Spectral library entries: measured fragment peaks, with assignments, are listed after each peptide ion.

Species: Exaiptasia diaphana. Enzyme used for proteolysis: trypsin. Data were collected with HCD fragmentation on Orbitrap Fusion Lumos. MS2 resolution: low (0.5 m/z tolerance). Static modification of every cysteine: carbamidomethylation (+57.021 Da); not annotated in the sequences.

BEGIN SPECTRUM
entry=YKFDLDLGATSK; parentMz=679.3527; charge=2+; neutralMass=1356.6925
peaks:
120.15  203 <imm. F>; 129.15  1000 <y1-H2O>; 130.16  210; 136.12  377
147.13  197 <y1>; 159.08  79; 173.12  78; 175.16  96
185.20  117; 199.21  90; 201.20  100; 215.23  125
227.14  99; 231.24  80; 240.20  93; 242.24  100
243.18  119; 244.19  100; 257.21  82; 258.22  94
265.14  145; 266.23  144; 275.23  135 <b2-NH3>; 276.12  79
292.27  139 <b2>; 293.20  176; 294.16  111; 340.13  90
369.25  88; 387.39  128; 388.39  101; 405.38  114
419.25  78; 439.33  89 <b3>; 459.24  87; 463.24  113 <y5>
502.30  91; 524.56  85; 546.41  124; 576.39  140 <y6>
577.41  86; 598.13  148; 614.43  184; 615.37  132
630.36  103; 632.40  82; 661.45  204; 662.38  101
691.40  100 <y7>; 722.36  88; 723.40  132; 724.40  159
725.46  117; 774.55  113; 786.57  181; 804.54  109 <y8>
821.47  99; 822.49  103; 903.53  120; 919.60  138 <y9>
920.52  94 <y9 iso1>; 1064.62  97; 1066.59  366 <y10>; 1067.61  150 <y10 iso1>
END SPECTRUM
Match confidence: 99%

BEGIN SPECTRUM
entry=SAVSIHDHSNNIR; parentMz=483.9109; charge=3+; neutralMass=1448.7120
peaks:
120.14  167; 129.16  1000; 130.14  261; 131.13  469 <a2>
136.14  252; 143.19  234; 147.14  266; 159.14  279 <b2>
173.13  447; 175.16  273 <y1>; 187.17  150; 201.15  118
240.19  129 <b3-H2O>; 244.20  147; 253.18  137; 258.23  138 <b3>
361.59  129; 370.37  126; 375.30  123; 394.68  159
397.57  146; 401.32  117; 408.99  167; 410.04  175
431.53  381 <y11³⁺>; 432.41  134; 433.54  120; 437.43  203
443.40  217; 447.41  120; 448.45  200; 449.41  121
452.41  125; 453.36  141; 454.32  121; 456.38  174
461.07  139; 465.34  143; 466.40  211; 472.14  116
474.67  365; 475.66  225; 478.43  121; 487.99  172
496.99  644 <y8²⁺>; 540.24  126; 553.53  222 <y9²⁺>; 587.63  149
596.77  469 <y10²⁺>; 597.45  388; 603.41  236 <y5>; 624.71  122
637.47  313; 638.38  173; 646.36  347 <y11²⁺>; 647.09  325
682.27  146; 722.47  139; 740.45  294 <y6>; 741.42  135 <y6 iso1>
752.44  130; 765.49  117; 788.42  168; 855.49  285 <y7>
END SPECTRUM
Match confidence: 99%

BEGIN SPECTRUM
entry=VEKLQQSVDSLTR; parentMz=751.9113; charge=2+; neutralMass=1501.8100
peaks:
129.10  1000; 130.09  128; 133.06  98; 136.13  112
147.16  116; 157.15  116 <y1-H2O>; 171.14  92; 175.16  278 <y1>
185.22  102; 201.17  253 <a2>; 229.16  144 <b2>; 240.17  231
242.19  136; 258.20  136 <y2-H2O>; 272.21  118; 276.23  112 <y2>
312.24  110; 329.20  305 <a3>; 330.22  107; 353.26  93
357.28  166 <b3>; 370.34  95; 371.27  109 <y3-H2O>; 399.27  119
437.31  193; 452.31  252 <b4-H2O>; 468.31  97; 470.40  344 <b4>
471.30  93 <b4 iso1>; 476.40  401 <y4>; 477.42  91 <y4 iso1>; 492.36  202
493.35  132; 574.34  145; 591.36  181 <y5>; 605.32  149
606.30  117; 629.98  165; 638.19  615 <y11²⁺>; 690.43  156 <y6>
692.47  185; 693.49  189; 700.09  110; 702.38  134
733.51  112; 734.39  159; 742.66  102; 743.55  165
777.47  511 <y7>; 778.50  185 <y7 iso1>; 878.46  124; 887.51  110 <y8-H2O>
888.57  155; 905.55  588 <y8>; 906.56  235 <y8 iso1>; 1015.61  115 <y9-H2O>
1016.55  287 <y9-NH3>; 1017.47  118 <y9-NH3 iso1>; 1027.60  91 <b9>; 1033.61  906 <y9>
1034.60  414 <y9 iso1>; 1146.69  694 <y10>; 1147.69  353 <y10 iso1>; 1274.83  134 <y11>
END SPECTRUM
Match confidence: 99%

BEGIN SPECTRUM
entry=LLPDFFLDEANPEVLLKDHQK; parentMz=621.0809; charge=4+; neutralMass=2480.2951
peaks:
120.14  543 <imm. F>; 129.16  148 <y1-H2O>; 130.13  162 <y1-NH3>; 159.11  278
185.15  224; 187.16  184; 199.19  1000 <a2>; 200.18  163
213.15  477; 227.20  513 <b2>; 245.12  234; 326.21  180
360.22  487; 403.16  177 <y10³⁺>; 412.31  257 <y3>; 479.31  256
507.30  386; 508.30  178; 527.32  191 <y4>; 558.41  168
586.35  263 <b5>; 592.38  212; 593.40  146; 594.67  151
595.49  151; 603.85  772 <y10²⁺>; 604.48  682; 652.51  199
655.41  245 <y5>; 661.15  528 <y11²⁺>; 662.05  174; 696.64  475 <y12²⁺>
705.46  166 <a6>; 733.44  305 <b6>; 734.39  175 <b6 iso1>; 735.42  343
736.43  156; 746.66  155; 752.67  332 <y19³⁺>; 760.79  338 <y13²⁺>
761.62  289; 768.49  250 <y6>; 778.58  197; 810.07  290
818.77  931 <y14²⁺>; 819.69  245; 848.52  173 <b15-H2O²⁺>; 849.53  206
864.45  159; 865.50  149; 866.59  166; 870.49  158
874.90  258 <y15²⁺>; 875.69  269; 881.53  362 <y7>; 882.57  170 <y7 iso1>
941.50  280; 948.79  217 <y16²⁺>; 949.59  158; 980.56  219 <y8>
1022.76  164; 1054.60  221; 1206.67  413 <y10>; 1207.72  336 <y10 iso1>
END SPECTRUM
Match confidence: 99%

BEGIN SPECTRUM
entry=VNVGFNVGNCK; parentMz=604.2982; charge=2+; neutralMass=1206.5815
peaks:
120.11  667 <imm. F>; 129.13  1000 <y1-H2O>; 130.10  408; 136.11  647
143.13  305; 147.12  492 <y1>; 159.07  281; 175.13  697
183.15  283; 185.11  261; 186.06  236; 187.19  204
197.13  336 <b2-NH3>; 200.24  673; 201.16  507; 203.04  387
214.18  750 <b2>; 215.20  459; 227.10  324; 228.15  223
229.12  258; 233.20  284; 234.13  242; 235.18  282
244.17  265; 258.25  250; 318.14  285; 343.23  206
344.05  227; 358.17  200; 389.34  207; 418.33  222
445.40  195; 473.29  205; 478.29  409 <y4>; 503.16  269
504.31  303; 531.45  213; 532.50  225; 546.36  260
569.29  226; 577.33  266 <y5>; 586.36  316; 587.32  333
590.24  196; 591.26  238; 592.57  201; 596.22  211
660.39  201; 661.36  243; 681.74  201; 691.46  414 <y6>
739.11  220; 775.47  402; 776.50  610; 777.46  243
889.56  265; 895.46  668 <y8>; 896.51  234 <y8 iso1>; 946.52  353
994.54  322 <y9>; 1003.52  218; 1004.60  537; 1005.57  212
END SPECTRUM
Match confidence: 99%